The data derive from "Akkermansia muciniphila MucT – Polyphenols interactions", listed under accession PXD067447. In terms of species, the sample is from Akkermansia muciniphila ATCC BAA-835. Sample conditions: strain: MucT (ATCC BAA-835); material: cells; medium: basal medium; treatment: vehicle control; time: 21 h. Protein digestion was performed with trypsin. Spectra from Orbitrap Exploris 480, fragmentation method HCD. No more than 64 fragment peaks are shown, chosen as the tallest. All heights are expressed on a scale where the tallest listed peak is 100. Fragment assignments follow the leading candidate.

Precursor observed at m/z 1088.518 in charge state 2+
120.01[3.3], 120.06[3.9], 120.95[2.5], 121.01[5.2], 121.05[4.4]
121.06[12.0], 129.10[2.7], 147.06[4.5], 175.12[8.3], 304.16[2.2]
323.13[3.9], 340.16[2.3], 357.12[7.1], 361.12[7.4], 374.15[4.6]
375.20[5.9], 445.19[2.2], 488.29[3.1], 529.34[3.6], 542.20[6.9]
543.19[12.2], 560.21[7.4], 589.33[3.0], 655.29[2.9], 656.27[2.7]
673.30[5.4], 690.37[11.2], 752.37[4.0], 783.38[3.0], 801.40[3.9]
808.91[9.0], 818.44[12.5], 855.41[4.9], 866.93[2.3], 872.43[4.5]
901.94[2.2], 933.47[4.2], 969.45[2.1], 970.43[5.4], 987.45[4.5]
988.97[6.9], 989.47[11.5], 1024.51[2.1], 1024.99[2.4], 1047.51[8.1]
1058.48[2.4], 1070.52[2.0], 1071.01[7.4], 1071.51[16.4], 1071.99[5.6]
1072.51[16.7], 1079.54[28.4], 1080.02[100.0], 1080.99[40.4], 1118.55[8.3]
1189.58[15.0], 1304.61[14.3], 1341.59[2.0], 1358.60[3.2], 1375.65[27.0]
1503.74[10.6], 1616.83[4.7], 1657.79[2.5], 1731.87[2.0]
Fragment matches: 175.12 = y1, 304.16 = y2, 357.12 = b3-NH3, 361.12 = internal C[Propionamide]AD, 374.15 = b3, 375.20 = y3, 445.19 = b4, 488.29 = y4, 542.20 = b5-H2O, 543.19 = b5-NH3, 560.21 = b5, 589.33 = y5, 655.29 = b6-H2O, 656.27 = b6-NH3, 673.30 = b6, 752.37 = y14(2+), 783.38 = b7-H2O, 801.40 = b7, 808.91 = y15(2+), 818.44 = y7, 855.41 = b8-NH3, 872.43 = b8, 901.94 = y17(2+), 933.47 = y8, 969.45 = b9-H2O, 970.43 = b9-NH3, 987.45 = b9, 988.97 = y18(2+), 989.47 = y18(2+) M+1, 1047.51 = y9, 1058.48 = b10, 1080.02 = prec-NH3(2+), 1118.55 = y10, 1189.58 = y11, 1304.61 = y12, 1341.59 = b13-NH3, 1358.60 = b13, 1375.65 = y13, 1503.74 = y14, 1616.83 = y15, 1731.87 = y16
Suggested sequence: QAC[Propionamide]ADLKADAANDQTTLAER
Probability correct: 0.75
Observed mass: 2175.021 Da